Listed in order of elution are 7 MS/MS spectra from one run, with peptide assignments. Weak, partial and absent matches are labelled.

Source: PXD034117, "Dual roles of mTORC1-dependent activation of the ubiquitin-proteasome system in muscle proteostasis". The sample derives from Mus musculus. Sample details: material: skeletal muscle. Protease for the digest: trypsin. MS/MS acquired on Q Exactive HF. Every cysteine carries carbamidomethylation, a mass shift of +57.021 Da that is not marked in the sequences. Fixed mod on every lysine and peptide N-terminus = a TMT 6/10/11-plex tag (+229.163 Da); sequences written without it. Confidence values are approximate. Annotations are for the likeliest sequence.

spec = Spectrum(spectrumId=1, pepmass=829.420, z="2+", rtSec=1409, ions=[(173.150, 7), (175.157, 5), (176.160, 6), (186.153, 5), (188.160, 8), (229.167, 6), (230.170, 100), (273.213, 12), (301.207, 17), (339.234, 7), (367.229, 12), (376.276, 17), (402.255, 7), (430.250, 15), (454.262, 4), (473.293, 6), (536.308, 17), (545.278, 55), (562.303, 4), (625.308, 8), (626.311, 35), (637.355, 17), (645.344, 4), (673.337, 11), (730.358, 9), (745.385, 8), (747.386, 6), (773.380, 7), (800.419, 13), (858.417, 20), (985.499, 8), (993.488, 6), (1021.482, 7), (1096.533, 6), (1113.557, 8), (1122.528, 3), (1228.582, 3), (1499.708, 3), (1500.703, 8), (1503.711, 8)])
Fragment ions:
ion	m/z
y1	376.276
y2	536.308
y3	637.355
y4	800.419
y6	985.499
y7	1113.557
y8	1228.582
b1	301.207
b2	430.250
b3	545.278
b4	673.337
b5	730.358
b6	858.417
b7	1021.482
b8	1122.528
y7-NH3	1096.533
a1	273.213
a2	402.255
a4	645.344
a7	993.488
tag ion	230.170
Putative peptide: AEDQGQYTCK 99%
Monoisotopic mass: 1656.8183 Da; Matched intensity: 70%; Precursor neutral mass: 1656.825 Da

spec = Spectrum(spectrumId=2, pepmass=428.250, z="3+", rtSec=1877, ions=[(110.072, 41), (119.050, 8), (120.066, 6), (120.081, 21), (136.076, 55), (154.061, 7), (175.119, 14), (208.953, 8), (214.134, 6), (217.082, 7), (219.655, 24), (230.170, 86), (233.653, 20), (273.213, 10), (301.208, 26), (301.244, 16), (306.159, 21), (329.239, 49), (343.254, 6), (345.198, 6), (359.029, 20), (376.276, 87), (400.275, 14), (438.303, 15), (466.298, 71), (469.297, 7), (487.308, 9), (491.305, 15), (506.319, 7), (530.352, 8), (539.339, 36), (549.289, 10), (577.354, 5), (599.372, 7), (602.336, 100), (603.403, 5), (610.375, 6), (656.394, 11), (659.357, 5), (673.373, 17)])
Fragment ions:
ion	m/z
y1	376.276
y2	539.339
y3	610.375
b1	301.208
b2	400.275
b3	487.308
b4	602.336
b5	673.373
b3-H2O	469.297
a1	273.213
immonium Y	136.076
tag ion	230.170
Putative peptide: AVSDAAYK 90%
Monoisotopic mass: 1281.7334 Da; Matched intensity: 51%; Precursor neutral mass: 1281.728 Da

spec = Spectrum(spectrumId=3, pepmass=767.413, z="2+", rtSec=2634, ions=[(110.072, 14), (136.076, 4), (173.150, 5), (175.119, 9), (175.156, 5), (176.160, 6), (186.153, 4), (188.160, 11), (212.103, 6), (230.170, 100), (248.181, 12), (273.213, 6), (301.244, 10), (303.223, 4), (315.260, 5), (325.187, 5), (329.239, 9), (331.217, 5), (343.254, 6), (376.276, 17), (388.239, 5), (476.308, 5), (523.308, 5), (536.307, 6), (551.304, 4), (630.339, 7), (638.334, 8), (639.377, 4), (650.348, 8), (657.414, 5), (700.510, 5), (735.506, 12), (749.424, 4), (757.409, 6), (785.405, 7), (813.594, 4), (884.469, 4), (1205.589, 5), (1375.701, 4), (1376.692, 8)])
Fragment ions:
ion	m/z
y1	376.276
y2	536.307
y3	650.348
y4	749.424
b1	331.217
b2	388.239
b3	551.304
b4	638.334
b5	785.405
b6	884.469
a1	303.223
a3	523.308
a5	757.409
immonium Y	136.076
tag ion	230.170
Putative peptide: TGYSFVNCK 99%
Monoisotopic mass: 1532.8063 Da; Matched intensity: 52%; Precursor neutral mass: 1532.811 Da

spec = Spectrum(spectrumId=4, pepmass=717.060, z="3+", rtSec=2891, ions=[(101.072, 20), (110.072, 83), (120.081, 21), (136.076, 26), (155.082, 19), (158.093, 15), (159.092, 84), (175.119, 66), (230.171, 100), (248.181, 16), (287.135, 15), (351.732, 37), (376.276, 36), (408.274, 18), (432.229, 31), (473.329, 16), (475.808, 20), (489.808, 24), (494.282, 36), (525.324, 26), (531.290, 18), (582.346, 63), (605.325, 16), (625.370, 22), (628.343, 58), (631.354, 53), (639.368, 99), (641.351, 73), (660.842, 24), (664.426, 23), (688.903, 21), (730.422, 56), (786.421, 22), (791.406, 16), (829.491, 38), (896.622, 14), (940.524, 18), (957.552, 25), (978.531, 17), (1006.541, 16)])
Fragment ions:
ion	m/z
y1	175.119
y6	631.354
y7	730.422
y8	829.491
y9	957.552
b7	1006.541
b9²⁺	660.842
y1-NH3	158.093
y9-NH3	940.524
int(SQA)	287.135
immonium Q	101.072
immonium W	159.092
tag ion	230.171
Putative peptide: RETTSTTWQVVSQAVAR 90%
Monoisotopic mass: 2148.1490 Da; Matched intensity: 38%; Precursor neutral mass: 2148.158 Da

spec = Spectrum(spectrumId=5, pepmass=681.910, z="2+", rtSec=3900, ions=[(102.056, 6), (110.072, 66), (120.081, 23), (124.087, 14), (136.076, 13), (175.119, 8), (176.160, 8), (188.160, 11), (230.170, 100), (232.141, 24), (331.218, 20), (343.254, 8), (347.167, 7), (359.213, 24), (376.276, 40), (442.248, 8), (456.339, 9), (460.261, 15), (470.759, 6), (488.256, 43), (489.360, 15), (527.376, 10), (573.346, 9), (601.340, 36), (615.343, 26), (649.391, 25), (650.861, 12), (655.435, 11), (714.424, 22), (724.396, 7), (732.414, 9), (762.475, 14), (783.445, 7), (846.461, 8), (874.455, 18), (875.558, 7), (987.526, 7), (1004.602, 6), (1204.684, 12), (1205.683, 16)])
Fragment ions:
ion	m/z
y1	376.276
y2	489.360
y3	649.391
y4	762.475
y5	875.558
y6	1004.602
b1	359.213
b2	488.256
b3	601.340
b4	714.424
b5	874.455
a1	331.218
a2	460.261
a3	573.346
a5	846.461
immonium E	102.056
tag ion	230.170
Putative peptide: EELLCLK 70% or EELICLK 30%
Precursor neutral mass: 1361.805 Da

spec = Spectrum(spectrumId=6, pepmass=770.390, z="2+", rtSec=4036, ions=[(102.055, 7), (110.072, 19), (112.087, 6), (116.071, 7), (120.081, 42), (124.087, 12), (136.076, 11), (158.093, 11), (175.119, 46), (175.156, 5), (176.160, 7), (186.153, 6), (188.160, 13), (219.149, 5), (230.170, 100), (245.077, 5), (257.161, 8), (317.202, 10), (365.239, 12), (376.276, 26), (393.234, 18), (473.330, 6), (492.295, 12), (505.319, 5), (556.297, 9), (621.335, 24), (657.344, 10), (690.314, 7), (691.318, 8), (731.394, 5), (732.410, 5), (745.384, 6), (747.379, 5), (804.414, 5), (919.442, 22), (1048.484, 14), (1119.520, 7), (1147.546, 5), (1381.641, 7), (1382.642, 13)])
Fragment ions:
ion	m/z
y1	175.119
y4	492.295
y5	621.335
y9	1147.546
b1	393.234
b2	556.297
b3	657.344
b4	804.414
b5	919.442
b6	1048.484
b7	1119.520
y1-NH3	158.093
y2-NH3	257.161
a1	365.239
int(DE)	245.077
immonium E	102.055
immonium R-NH3	112.087
immonium F	120.081
immonium Y	136.076
tag ion	230.170
Putative peptide: YYTFDEAFVR 99%
Monoisotopic mass: 1538.7608 Da; Matched intensity: 68%; Precursor neutral mass: 1538.765 Da

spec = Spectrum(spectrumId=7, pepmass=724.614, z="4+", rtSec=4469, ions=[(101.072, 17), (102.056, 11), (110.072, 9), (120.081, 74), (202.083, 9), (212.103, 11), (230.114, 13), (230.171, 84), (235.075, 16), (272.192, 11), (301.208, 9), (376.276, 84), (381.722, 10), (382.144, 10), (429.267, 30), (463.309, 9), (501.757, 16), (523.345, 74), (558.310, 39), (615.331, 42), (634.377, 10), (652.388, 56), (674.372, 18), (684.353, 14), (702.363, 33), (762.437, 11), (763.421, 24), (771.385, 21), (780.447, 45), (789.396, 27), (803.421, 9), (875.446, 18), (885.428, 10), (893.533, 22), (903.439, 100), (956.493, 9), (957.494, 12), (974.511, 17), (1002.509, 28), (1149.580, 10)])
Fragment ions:
ion	m/z
y1	376.276
y2	523.345
y3	652.388
y4	780.447
y5	893.533
b1	301.208
b3	429.267
b4	558.310
b5	615.331
b6	702.363
b7	789.396
b8	903.439
b9	1002.509
b10	1149.580
y3-H2O	634.377
y4-H2O	762.437
y4-NH3	763.421
y4-H2O²⁺	381.722
b6-H2O	684.353
b7-H2O	771.385
b8-H2O	885.428
a6	674.372
a8	875.446
a9	974.511
int(SN)	202.083
int(QT-H2O)	212.103
int(QT)	230.114
int(SM[Oxidation])	235.075
int(FSM[Oxidation])	382.144
immonium Q	101.072
immonium E	102.056
immonium F	120.081
tag ion	230.171
Putative peptide: AGAEGSSNVFSM[Oxidation]FDQTQIQEFK 99%
Monoisotopic mass: 2894.4162 Da; Matched intensity: 93%; Precursor neutral mass: 2894.427 Da